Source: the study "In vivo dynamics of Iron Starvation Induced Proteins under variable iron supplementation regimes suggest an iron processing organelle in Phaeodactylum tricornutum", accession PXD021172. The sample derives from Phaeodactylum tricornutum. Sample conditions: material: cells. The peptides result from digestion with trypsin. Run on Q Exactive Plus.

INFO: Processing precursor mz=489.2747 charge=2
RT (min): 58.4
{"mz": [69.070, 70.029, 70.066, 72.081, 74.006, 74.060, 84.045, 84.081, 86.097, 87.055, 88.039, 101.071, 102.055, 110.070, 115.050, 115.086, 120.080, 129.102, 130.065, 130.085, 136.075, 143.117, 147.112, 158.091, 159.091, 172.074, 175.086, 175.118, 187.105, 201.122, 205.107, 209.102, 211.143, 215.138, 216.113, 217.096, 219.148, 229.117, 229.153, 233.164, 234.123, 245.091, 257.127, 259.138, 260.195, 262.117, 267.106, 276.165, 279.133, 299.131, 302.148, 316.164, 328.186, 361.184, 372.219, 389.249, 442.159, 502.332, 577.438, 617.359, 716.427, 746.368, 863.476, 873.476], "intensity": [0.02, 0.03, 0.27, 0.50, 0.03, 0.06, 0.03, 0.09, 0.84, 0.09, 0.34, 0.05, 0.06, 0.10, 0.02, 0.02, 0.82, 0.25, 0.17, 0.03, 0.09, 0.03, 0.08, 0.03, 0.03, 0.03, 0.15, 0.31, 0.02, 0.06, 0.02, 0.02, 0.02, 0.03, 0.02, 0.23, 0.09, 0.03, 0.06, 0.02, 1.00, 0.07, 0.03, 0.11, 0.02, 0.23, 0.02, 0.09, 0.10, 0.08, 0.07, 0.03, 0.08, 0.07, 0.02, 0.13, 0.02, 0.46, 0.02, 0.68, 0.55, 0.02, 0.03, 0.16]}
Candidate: NFVDLLTR (prob. 99%)
Calculated mass: 976.5342 Da
Precursor error: +0.7 ppm
From protein: PPIase cyclophilin-type domain-containing protein (PTTT1_LOCUS35098, A0A8J9X5N2)
Protein positions: 129-136
Order not shown by the fragments: N1-F2
Identified fragments:
72.081  imm V
74.060  imm T
86.097  imm L/I
87.055  a1
88.039  imm D
120.080  imm F
158.091  y1-17
175.118  y1
201.122  int(DL-28)
215.138  int(LT)
229.117  int(DL)
234.123  a2
245.091  b2-17
259.138  y2-17
262.117  b2
276.165  y2
328.186  int(VDL)
361.184  b3
372.219  y3-17
389.249  y3
502.332  y4
617.359  y5
716.427  y6